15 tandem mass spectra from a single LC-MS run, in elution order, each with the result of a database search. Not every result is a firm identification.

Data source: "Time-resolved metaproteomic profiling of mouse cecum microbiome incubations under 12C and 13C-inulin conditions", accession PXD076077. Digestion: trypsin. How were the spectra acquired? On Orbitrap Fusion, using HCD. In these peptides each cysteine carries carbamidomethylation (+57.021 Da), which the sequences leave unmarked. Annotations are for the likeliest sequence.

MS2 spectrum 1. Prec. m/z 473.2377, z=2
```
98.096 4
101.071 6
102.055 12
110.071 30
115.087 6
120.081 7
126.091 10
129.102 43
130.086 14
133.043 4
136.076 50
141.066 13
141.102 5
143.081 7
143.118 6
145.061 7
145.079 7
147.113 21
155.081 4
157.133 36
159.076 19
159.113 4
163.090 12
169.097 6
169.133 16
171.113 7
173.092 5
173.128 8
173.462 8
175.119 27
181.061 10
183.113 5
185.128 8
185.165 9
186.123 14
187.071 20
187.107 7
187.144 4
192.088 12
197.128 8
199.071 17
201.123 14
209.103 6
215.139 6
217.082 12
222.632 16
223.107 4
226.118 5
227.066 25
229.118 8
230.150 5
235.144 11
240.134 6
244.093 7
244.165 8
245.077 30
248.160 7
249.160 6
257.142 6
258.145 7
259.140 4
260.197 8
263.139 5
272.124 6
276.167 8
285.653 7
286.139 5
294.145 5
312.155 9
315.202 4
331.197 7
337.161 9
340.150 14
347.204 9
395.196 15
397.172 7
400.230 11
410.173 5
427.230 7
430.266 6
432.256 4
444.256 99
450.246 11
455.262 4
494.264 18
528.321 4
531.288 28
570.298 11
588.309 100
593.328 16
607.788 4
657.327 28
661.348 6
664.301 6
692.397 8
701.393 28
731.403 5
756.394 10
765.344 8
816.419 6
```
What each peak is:
  102.055 Imm-E
  129.102 y1-H2O
  130.086 y1-NH3
  136.076 Imm-Y
  147.113 y1
  159.076 a2
  187.071 b2
  230.150 y2-H2O
  248.160 y2
  258.145 a3
  286.139 b3
  331.197 y3-CH4SO
  395.196 y3
  430.266 y4-CH4SO
  494.264 y4
  593.328 y5-CH4SO
  657.327 y5
  692.397 y6-CH4SO
  756.394 y6
Hits: {"GEVYVM(+15.99)TK selected as M+3": "probable"}
Elemental formula: C41H67N9O14S
Cleavages seen: 6 of 7
Neutral mass: 944.461 Da (M+3 peak)

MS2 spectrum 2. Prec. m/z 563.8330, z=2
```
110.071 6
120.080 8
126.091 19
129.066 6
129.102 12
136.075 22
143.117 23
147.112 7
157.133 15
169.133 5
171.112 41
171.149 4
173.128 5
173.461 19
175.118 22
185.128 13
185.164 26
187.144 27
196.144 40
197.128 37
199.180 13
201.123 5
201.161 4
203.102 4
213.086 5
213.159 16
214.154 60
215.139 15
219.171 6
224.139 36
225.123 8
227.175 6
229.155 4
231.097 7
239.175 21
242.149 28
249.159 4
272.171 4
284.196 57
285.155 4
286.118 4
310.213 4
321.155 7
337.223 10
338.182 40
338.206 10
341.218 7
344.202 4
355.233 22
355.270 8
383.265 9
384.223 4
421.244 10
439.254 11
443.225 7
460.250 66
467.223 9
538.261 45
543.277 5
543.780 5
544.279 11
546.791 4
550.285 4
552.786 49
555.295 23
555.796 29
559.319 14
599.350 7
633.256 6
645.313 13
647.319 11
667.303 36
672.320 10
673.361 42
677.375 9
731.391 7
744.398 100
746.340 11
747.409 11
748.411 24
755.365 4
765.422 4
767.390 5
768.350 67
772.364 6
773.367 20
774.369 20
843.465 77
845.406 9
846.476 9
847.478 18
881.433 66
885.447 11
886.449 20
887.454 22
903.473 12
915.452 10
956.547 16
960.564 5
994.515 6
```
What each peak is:
  143.117 a2
  171.112 b2
  175.118 y1
  284.196 b3
  285.155 int(VAN)
  355.233 int(AIVA)
  355.270 a4
  383.265 b4
  384.223 int(VANV)
  443.225 y4-NH3
  460.250 y4
  559.319 y5
  673.361 y6
  744.398 y7
  843.465 y8
  956.547 y9
Hits: {"VAIVANVPTSR": "confident"}
Elemental formula: C49H87N15O15
Cleavages seen: 7 of 10
Neutral mass: 1125.651 Da

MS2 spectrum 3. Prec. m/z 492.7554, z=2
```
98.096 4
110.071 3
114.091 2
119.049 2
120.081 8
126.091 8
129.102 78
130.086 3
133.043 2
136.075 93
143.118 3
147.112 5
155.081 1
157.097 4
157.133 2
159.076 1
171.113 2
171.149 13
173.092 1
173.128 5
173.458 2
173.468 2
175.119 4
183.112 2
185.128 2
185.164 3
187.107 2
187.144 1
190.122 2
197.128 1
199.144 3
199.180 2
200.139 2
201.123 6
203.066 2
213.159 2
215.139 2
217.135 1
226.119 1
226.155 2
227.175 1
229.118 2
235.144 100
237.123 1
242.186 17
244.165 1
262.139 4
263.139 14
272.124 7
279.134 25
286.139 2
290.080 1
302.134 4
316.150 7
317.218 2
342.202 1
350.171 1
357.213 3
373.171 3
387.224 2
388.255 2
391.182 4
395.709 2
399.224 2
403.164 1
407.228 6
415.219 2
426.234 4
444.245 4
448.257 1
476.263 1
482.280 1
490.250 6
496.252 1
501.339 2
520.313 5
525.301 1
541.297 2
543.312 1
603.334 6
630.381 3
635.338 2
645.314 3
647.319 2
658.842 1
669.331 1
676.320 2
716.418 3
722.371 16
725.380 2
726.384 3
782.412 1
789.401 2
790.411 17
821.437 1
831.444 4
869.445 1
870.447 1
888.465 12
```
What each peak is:
  136.075 Imm-Y
  187.107 int(VS)
  201.123 int(DL-CO)
  203.066 int(SD)
  226.155 int(KP)
  229.118 int(DL)
  235.144 a2
  242.186 int(LK)
  263.139 b2
  279.134 y2
  302.134 int(VSD)
  316.150 int(SDL)
  350.171 b3
  357.213 int(DLK)
  407.228 y3
  415.219 int(VSDL)
  444.245 int(SDLK)
  520.313 y4
  635.338 y5
  722.371 y6
  821.437 y7
Hits: {"YVSDLKPY": "probable"}
Elemental formula: C47H69N9O14
Cleavages seen: 6 of 7
Neutral mass: 983.496 Da

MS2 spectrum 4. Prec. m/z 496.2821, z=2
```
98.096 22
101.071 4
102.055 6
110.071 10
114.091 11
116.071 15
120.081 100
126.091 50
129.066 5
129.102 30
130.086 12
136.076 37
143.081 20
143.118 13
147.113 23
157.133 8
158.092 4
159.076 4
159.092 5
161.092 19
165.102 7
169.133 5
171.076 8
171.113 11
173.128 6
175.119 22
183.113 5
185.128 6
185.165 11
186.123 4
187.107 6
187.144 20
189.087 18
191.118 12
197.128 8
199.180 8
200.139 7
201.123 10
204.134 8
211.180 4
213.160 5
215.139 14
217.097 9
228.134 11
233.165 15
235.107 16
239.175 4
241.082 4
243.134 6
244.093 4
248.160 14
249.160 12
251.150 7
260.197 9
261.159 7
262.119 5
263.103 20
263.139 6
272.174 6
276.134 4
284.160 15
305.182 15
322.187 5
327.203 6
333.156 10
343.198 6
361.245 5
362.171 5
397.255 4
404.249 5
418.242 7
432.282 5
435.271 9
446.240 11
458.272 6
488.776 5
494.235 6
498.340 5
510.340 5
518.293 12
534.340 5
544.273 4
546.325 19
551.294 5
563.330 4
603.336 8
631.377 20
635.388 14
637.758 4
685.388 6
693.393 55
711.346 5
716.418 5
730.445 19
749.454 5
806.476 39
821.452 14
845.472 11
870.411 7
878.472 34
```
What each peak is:
  102.055 Imm-E
  120.081 Imm-F
  143.118 a2
  158.092 y1-NH3
  171.113 b2
  175.119 y1
  200.139 a3
  228.134 b3
  244.093 int(GGE)
  322.187 y2
  418.242 y3-NH3
  435.271 y3
  534.340 y4
  635.388 y5
  821.452 y7
  878.472 y8
Hits: {"LGGETVLFR": "confident"}
Elemental formula: C45H74N12O13
Cleavages seen: 8 of 8
Neutral mass: 990.550 Da

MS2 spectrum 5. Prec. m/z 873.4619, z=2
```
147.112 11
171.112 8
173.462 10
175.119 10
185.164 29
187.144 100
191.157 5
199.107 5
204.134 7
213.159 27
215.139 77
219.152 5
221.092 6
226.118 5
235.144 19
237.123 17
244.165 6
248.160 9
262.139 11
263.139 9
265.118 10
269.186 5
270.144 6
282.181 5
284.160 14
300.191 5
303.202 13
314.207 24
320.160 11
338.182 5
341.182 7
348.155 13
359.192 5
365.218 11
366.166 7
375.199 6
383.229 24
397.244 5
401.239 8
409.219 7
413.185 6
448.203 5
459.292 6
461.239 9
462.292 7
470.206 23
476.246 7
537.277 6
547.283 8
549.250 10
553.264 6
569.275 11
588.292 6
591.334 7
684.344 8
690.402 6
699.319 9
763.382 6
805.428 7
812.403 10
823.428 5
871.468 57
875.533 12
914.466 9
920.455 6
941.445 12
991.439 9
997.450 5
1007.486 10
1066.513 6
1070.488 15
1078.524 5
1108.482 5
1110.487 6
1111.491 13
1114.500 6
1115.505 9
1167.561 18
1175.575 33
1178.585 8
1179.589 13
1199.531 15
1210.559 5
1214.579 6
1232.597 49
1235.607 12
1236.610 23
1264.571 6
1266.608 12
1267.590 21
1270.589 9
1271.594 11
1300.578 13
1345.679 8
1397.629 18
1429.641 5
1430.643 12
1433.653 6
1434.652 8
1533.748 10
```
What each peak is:
  147.112 y1
  185.164 a2
  213.159 b2
  226.118 int(GPA)
  248.160 y2
  282.181 b3-H2O
  300.191 b3
  359.192 int(STLG)
  383.229 b4-H2O
  401.239 b4
  462.292 y4
  588.292 y11^2+
  591.334 y5
  690.402 y6
  805.428 y7
  920.455 y8
  1007.486 y9
  1078.524 y10
  1175.575 y11
  1214.579 y12-H2O
  1232.597 y12
  1266.608 b13-H2O
  1345.679 y13
  1533.748 y15
Hits: {"IVSTLGPASN(+0.98)DVETITK": "confident"}
Elemental formula: C75H128N18O29
Cleavages seen: 14 of 16
Neutral mass: 1744.909 Da

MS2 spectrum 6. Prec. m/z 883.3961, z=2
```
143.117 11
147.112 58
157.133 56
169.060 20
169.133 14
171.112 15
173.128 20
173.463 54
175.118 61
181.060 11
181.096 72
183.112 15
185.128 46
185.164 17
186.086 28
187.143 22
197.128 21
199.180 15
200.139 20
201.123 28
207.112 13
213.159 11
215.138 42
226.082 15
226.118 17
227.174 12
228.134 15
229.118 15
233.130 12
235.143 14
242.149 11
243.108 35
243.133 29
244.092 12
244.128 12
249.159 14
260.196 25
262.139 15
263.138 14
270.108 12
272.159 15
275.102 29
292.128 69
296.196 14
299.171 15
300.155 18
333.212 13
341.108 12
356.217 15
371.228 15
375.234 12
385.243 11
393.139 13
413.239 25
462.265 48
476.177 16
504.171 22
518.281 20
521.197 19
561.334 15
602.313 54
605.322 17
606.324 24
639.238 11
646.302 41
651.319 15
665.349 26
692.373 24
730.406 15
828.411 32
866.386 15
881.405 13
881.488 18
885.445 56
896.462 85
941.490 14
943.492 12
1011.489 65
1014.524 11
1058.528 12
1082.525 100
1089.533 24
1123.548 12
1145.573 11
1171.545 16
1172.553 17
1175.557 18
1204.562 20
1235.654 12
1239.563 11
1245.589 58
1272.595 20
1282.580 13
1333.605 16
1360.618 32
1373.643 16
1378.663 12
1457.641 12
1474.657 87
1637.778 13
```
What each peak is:
  147.112 y1
  169.060 b2-NH3
  186.086 b2
  226.082 b3-NH3
  243.108 b3
  260.196 y2
  371.228 y3-H2O
  518.281 y4
  665.349 y5
  828.411 y6
  941.490 y7
  1171.545 y9
  1172.553 y9 isotope
  1272.595 y10
  1373.643 y11
Hits: {"GQGM(+15.99)TTDDIYFEELK selected as M+3": "probable"}
Elemental formula: C76H115N17O29S
Cleavages seen: 11 of 14
Neutral mass: 1764.778 Da (M+3 peak)

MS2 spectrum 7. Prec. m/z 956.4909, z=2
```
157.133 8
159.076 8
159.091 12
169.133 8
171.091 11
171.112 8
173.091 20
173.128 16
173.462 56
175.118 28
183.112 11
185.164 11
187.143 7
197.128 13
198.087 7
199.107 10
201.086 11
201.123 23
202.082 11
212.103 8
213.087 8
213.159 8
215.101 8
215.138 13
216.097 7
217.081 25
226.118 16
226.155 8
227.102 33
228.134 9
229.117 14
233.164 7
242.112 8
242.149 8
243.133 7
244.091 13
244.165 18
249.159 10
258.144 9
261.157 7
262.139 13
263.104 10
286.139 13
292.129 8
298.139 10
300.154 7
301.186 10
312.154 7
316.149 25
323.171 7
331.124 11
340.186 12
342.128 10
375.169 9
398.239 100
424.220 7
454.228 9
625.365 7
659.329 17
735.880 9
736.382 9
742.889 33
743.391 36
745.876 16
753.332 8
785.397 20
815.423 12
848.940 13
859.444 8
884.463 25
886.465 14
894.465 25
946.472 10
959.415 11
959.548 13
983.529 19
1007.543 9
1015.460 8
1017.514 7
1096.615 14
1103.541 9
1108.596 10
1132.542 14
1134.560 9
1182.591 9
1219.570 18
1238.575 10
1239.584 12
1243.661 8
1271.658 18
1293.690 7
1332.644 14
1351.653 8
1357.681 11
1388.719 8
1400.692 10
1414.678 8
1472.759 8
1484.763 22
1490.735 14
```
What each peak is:
  215.101 b2
  226.155 y2-H2O
  228.134 int(GAV)
  244.165 y2
  301.186 y3
  312.154 b3
  340.186 int(PEL)
  342.128 int(DPE)
  375.169 int(LNM(+15.99))
  398.239 y4
  454.228 int(PELN)
  625.365 y7
  785.397 y8
  848.940 y16^2+
  884.463 y9
  983.529 y10
  1096.615 y11
  1293.690 y13-CH4SO
  1357.681 y13
  1414.678 b13
Hits: {"VDPELNM(+15.99)LVVCGAVPGPK selected as M+1": "confident"}
Elemental formula: C83H139N21O26S2
Cleavages seen: 12 of 17
Neutral mass: 1910.967 Da (M+1 peak)

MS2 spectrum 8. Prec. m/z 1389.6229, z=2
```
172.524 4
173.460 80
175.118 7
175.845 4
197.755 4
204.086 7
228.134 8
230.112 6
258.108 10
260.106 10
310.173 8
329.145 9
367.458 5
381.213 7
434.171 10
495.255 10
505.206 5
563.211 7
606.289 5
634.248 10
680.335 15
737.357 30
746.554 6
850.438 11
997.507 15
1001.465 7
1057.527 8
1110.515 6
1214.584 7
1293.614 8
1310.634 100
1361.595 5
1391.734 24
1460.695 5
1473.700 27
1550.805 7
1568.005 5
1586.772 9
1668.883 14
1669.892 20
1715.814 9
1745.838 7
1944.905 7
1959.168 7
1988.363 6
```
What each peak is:
  228.134 int(LGG)
  230.112 int(QE-CO)
  258.108 int(QE)
  260.106 int(MQ)
  310.173 y2
  329.145 int(QEA)
  381.213 y3
  434.171 b4
  495.255 y4
  563.211 b5
  606.289 y5-NH3
  634.248 b6
  680.335 y6
  737.357 y7
  850.438 y8
  997.507 y9
  1293.614 y12-NH3
  1310.634 y12
  1473.700 y13
  1586.772 y14
  1715.814 y15
  1944.905 y17
Hits: {"SSMQEAAQNDELYPSEFLGGQNAYK selected as M+1": "confident"}
Elemental formula: C119H177N31O44S
Cleavages seen: 15 of 24
Neutral mass: 2777.231 Da (M+1 peak)

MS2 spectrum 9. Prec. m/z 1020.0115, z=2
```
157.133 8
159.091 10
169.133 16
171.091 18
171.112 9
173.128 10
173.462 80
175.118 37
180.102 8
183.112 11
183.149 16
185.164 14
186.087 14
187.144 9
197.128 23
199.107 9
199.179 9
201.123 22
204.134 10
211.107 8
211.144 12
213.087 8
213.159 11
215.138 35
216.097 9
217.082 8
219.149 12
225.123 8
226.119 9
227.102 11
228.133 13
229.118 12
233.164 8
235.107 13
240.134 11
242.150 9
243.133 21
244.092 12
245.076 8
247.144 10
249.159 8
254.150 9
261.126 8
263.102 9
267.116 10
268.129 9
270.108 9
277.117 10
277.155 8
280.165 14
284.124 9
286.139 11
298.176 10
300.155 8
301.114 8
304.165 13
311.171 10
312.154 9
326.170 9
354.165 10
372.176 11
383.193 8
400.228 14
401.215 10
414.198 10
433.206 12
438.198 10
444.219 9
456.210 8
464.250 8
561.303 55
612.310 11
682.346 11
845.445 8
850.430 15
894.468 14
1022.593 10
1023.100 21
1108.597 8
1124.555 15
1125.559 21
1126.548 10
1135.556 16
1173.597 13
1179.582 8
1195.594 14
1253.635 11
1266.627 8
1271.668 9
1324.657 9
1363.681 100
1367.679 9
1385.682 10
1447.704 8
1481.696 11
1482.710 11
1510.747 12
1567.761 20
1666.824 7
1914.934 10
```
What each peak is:
  175.118 y1
  215.138 a2
  225.123 b2-H2O
  240.134 int(PAA)
  243.133 b2
  268.129 int(EVG-H2O)
  286.139 int(EVG)
  304.165 int(VGF)
  354.165 b3-H2O
  372.176 b3
  401.215 int(VGFP)
  433.206 int(EVGF)
  456.210 int(PAASE)
  682.346 y12^2+
  1124.555 y9
  1125.559 y9 isotope
  1195.594 y10
  1266.627 y11
  1363.681 y12
  1510.747 y13
  1567.761 y14
  1666.824 y15
Hits: {"EIEVGFPAASETEYQLVR selected as M+1": "confident"}
Elemental formula: C91H140N22O31
Cleavages seen: 9 of 17
Neutral mass: 2038.008 Da (M+1 peak)

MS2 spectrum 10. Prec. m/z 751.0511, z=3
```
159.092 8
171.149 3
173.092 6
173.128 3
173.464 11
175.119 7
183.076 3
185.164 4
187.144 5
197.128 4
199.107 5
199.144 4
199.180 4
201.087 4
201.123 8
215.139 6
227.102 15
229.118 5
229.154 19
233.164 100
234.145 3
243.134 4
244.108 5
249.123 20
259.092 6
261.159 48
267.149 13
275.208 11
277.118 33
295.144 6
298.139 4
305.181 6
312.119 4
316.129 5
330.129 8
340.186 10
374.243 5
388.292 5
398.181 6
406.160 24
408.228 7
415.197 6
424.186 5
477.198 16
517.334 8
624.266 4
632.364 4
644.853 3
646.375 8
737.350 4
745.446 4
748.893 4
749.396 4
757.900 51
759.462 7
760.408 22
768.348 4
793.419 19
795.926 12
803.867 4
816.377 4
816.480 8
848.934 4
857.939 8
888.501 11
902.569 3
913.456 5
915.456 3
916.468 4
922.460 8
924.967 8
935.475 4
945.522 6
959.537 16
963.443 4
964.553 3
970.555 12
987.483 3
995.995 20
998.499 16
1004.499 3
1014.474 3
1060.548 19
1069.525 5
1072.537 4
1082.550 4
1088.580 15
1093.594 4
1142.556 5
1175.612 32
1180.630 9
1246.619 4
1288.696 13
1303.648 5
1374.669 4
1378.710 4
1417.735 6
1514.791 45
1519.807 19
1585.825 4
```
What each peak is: none
Hits: no peptide assigned
Neutral mass: 2250.131 Da

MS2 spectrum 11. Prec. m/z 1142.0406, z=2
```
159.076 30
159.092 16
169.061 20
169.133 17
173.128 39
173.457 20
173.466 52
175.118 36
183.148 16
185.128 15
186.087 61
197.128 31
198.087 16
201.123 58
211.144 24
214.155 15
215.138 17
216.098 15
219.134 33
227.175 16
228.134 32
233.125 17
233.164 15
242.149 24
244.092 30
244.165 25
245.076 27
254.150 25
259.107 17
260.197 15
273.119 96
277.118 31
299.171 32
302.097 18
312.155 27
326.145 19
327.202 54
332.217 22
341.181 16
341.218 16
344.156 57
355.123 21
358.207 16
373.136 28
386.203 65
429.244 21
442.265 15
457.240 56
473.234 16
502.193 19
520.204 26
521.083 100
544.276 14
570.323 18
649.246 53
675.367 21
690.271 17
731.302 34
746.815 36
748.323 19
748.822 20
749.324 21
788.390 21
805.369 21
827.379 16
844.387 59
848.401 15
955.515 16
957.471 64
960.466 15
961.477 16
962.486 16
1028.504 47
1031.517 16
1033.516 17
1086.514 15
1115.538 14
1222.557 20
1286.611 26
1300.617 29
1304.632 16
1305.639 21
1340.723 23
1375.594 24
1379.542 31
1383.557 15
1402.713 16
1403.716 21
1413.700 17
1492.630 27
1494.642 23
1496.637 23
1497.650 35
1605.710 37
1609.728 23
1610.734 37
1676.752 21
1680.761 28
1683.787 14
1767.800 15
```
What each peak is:
  201.123 y2-H2O
  216.098 a3
  219.134 y2
  244.092 b3
  332.217 y3
  355.123 b4-H2O
  373.136 b4
  442.265 y4-H2O
  502.193 b5-H2O
  520.204 b5
  649.246 b6
  675.367 y7
  690.271 b12^2+
  746.815 b13^2+
  1305.639 y12
  1379.542 b12
  1492.630 b13
  1605.710 b14
  1676.752 b15
Hits: {"AGDEFEPTKCDELLASGQISL selected as M+3": "confident"}
Elemental formula: C97H154N24O37S
Cleavages seen: 11 of 20
Neutral mass: 2282.067 Da (M+3 peak)

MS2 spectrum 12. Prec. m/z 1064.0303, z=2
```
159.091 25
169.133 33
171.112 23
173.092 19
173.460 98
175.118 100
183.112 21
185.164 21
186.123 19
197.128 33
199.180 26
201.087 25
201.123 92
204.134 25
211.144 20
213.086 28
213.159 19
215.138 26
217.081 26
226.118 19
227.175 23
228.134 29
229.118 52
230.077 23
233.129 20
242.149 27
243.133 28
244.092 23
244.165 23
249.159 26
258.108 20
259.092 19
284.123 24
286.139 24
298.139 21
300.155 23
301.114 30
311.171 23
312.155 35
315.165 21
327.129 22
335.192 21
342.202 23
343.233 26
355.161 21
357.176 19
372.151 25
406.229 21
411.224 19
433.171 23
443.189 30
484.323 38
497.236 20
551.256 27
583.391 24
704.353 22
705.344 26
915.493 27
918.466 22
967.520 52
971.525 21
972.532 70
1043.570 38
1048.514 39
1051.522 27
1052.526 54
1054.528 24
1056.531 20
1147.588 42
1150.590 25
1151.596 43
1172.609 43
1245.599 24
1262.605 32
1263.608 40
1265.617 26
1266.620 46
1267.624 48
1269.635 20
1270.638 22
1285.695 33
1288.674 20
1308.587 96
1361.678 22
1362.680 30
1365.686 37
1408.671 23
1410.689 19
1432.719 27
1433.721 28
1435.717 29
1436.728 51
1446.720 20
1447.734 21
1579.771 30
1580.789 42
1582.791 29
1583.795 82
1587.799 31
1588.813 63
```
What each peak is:
  173.092 a2
  201.087 b2
  335.192 y3
  406.229 y4
  972.532 y10
  1043.570 y11
  1172.609 y12
  1285.695 y13
Hits: {"EAN(+0.98)YTM(+15.99)LLEAGPEIAVASTK selected as M+2": "possible", "EANYTM(+15.99)LLEAGPEIAVASTK selected as M+3": "unlikely"}
The 1 Da shift has two readings: isotope or deamidation.
Neutral mass: 2126.046 Da (M+2 peak)

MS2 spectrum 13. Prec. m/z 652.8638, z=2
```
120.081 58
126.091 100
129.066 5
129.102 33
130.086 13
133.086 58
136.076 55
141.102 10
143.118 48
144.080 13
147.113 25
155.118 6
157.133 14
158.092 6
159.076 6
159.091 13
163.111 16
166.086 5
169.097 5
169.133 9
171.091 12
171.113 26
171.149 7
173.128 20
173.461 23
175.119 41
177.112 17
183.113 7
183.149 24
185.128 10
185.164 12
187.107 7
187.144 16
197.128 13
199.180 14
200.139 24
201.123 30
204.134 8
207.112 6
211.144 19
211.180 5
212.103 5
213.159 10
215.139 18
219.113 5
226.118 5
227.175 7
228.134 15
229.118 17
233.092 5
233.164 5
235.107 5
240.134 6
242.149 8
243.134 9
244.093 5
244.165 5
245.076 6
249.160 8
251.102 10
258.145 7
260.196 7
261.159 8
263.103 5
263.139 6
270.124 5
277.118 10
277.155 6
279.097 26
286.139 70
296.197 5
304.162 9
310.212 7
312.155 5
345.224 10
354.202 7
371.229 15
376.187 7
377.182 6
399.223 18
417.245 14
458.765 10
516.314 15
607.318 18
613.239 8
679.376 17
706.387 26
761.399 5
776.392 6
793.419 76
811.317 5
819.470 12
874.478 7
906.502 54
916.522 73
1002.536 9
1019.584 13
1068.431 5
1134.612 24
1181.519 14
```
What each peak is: none
Hits: unknown
Neutral mass: 1303.713 Da

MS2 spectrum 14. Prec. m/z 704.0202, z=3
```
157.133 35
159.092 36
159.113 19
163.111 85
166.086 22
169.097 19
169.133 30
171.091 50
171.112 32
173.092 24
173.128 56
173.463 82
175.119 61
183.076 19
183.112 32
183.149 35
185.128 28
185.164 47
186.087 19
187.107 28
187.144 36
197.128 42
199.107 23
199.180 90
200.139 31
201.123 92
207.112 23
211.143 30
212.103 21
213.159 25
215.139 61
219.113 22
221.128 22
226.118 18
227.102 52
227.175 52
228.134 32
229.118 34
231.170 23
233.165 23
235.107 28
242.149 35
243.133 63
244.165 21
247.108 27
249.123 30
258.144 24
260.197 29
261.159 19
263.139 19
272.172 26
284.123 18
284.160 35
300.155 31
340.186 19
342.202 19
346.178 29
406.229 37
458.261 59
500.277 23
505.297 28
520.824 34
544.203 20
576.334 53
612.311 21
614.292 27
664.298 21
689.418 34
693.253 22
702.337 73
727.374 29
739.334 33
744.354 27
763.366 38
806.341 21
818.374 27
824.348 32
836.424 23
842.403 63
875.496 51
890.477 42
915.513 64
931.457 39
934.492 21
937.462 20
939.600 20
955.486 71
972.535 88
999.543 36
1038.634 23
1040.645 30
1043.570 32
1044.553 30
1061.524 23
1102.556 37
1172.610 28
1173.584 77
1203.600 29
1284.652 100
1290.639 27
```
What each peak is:
  173.092 a2
  183.076 b2-H2O
  406.229 y4
  458.261 y9^2+
  505.297 y5
  576.334 y6
  689.418 y7
  693.253 b6-H2O
  806.341 b7-H2O
  824.348 b7
  915.513 y9
  972.535 y10
  1043.570 y11
  1172.610 y12
Hits: {"EADYTMLLEAGPEIAVASTK selected as M+1": "probable"}
Elemental formula: C92H149N21O33S
Cleavages seen: 9 of 19
Neutral mass: 2109.039 Da (M+1 peak)

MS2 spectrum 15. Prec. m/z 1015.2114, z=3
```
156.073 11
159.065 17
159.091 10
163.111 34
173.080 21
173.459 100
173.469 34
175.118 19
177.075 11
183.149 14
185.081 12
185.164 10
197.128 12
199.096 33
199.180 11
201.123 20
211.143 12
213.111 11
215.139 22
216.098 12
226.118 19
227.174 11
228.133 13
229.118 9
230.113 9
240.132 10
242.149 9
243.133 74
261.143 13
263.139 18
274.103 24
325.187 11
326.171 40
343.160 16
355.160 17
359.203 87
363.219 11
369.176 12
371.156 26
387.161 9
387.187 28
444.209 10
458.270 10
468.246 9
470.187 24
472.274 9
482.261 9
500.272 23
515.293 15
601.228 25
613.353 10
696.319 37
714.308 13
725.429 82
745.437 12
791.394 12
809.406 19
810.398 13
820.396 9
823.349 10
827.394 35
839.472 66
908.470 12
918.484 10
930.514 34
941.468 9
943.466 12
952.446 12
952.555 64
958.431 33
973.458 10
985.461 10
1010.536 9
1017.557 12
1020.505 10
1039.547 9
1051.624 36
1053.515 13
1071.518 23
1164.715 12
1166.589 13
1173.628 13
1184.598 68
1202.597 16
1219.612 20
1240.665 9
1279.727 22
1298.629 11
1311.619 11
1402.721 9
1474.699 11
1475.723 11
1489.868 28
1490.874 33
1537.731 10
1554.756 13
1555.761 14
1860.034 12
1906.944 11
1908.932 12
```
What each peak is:
  175.118 y1
  185.164 a2
  325.187 int(LNP)
  326.171 int(LPN(+0.98))
  359.203 y3
  363.219 y7^2+
  458.270 y4
  515.293 y5
  725.429 y7
  745.437 y14^2+
  839.472 y8
  952.555 y9
  1051.624 y10
  1164.715 y11
  1279.727 y12
  1489.868 y14
  1490.874 y14 isotope
  1537.731 b14-NH3
  1554.756 b14
  1555.761 b14 isotope
Hits: {"VLPAEDMPYLPN(+0.98)GRPLDIVLNPLGVPSR": "probable"}
Elemental formula: C138H223N35O40S
Cleavages seen: 11 of 27
Neutral mass: 3042.612 Da